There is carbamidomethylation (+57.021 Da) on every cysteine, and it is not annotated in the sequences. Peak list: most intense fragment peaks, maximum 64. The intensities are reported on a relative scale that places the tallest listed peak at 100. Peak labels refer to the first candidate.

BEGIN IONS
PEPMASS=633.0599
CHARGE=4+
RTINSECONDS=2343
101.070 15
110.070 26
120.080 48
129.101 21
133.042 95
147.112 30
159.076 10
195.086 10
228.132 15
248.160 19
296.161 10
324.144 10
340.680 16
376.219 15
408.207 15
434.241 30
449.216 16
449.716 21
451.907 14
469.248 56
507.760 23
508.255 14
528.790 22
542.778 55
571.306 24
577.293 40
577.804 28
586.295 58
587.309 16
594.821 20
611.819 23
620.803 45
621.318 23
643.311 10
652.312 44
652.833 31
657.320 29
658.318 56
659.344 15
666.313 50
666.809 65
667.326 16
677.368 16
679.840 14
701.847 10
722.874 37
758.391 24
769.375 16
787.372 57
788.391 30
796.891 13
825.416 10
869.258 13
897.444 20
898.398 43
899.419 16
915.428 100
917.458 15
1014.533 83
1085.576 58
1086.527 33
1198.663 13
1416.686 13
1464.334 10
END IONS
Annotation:
147.112 → y1
248.160 → y2
434.241 → y3
571.306 → y4
658.318 → y5
787.372 → y6
915.428 → y7
507.760 → y8++
679.840 → y11++
796.891 → y13++
340.680 → b6++
469.248 → b9++
542.778 → b10++
586.295 → b11++
666.313 → b12++
129.101 → y1-H2O
769.375 → y6-H2O
898.398 → y7-NH3
449.216 → y7-H2O++
577.293 → b11-H2O++
657.320 → b12-H2O++
159.076 → internal SA
195.086 → internal GH
228.132 → internal VQ
324.144 → internal HW
101.070 → immonium Q
110.070 → immonium H
120.080 → immonium F
133.042 → immonium C(cam)
666.809 → b12++ isotope
Possible identities:
1. LGHKPM[+15.9949]VSAFSCLAVQESHWTK: near certain
Modified residues: oxidation on M6
Molecular formula: C112H173N31O32S2
Calculated monoisotopic mass: 2528.2304 Da
Matched intensity: 57%
Backbone bonds with an ion: 13 of 21
Species: Homo sapiens
Order not fixed by the main ion series: L1-M6, V7-A9, L13-A14

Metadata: The origin of the sample is Homo sapiens. Protease for the digest: trypsin. For these spectra the fragmentation method was HCD.